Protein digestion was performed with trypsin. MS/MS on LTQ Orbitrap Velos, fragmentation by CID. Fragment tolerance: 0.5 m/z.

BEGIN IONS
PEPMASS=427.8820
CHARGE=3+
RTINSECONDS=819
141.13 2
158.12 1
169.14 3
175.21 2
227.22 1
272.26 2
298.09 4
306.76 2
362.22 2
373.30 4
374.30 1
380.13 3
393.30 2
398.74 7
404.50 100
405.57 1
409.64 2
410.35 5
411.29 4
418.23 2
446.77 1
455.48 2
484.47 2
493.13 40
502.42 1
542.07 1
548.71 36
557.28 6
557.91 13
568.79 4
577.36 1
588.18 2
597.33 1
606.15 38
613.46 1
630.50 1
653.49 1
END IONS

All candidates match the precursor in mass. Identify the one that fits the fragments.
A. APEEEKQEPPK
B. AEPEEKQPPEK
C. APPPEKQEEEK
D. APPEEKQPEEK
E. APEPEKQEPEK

Pick E, APEPEKQEPEK. Matching the b and y ions to the spectrum gives 5 for A, 5 for B, 5 for C, 7 for D and 10 for E.

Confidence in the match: 99%
Assigned peaks: y3 373.30 | y8^2 493.13 | y9^2 557.28 | y10^2 606.15 | y10^3 404.50 | b2 169.14 | b3 298.09 | a2 141.13 | y3 isotope 374.30